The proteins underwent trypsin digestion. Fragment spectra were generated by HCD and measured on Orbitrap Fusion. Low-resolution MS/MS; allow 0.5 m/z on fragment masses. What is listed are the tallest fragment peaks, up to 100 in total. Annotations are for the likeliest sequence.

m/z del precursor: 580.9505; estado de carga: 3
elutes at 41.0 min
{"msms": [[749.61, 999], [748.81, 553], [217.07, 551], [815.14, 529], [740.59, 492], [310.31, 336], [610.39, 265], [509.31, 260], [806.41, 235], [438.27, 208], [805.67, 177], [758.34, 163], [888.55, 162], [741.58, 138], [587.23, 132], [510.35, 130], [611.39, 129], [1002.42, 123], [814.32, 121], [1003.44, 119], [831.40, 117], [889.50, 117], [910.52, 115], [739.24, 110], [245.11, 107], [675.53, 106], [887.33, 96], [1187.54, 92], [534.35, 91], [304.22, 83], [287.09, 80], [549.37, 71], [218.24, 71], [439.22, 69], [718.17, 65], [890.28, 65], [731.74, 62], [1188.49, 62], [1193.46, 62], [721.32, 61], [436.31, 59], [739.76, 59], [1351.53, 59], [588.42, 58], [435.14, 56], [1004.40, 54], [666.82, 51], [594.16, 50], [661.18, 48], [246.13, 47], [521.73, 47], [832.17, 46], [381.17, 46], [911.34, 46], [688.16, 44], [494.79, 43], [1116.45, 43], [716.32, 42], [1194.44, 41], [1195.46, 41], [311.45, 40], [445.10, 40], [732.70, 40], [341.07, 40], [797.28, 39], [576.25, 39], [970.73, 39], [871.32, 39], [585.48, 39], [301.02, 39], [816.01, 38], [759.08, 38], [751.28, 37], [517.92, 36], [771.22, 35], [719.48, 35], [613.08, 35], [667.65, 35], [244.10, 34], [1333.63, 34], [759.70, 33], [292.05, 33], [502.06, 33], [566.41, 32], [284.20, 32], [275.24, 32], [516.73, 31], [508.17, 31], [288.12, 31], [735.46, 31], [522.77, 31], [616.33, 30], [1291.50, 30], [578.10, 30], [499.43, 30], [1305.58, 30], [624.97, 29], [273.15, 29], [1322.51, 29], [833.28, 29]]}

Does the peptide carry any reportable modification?
No reportable modification.

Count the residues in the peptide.
It has 16 residues.

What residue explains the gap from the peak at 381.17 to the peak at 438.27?
The gap equals 57.10 and corresponds to glycine (G), which has a residue mass of 57.02.

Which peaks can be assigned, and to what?
217.07 (a2), 245.11 (b2), 310.31 (y2), 381.17 (y3), 438.27 (y4), 439.22 (y4 isotope), 509.31 (y5), 566.41 (b10^2), 610.39 (y6), 611.39 (y6 isotope), 675.53 (y13^2), 739.24 (y7), 748.81 (y14^2), 805.67 (y15-18^2), 814.32 (y15^2 or b7-17), 831.40 (b7), 888.55 (b8), 889.50 (b8 isotope), 910.52 (y9), 911.34 (y9 isotope), 1002.42 (b9), 1193.46 (y12), 1194.44 (y12 isotope)

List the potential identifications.
LMFRPADGNETAGAYK
Conf.: 0.99

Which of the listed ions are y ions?
y2, y3, y4, y5, y6, y7, y9, y12, y13 and y14.

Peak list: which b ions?
b2, b7, b8, b9 and b10.

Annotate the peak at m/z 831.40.
m/z 831.40 represents b7, namely the first 7 residues (LMFRPAD), charge 1+.

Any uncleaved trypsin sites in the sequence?
No, none.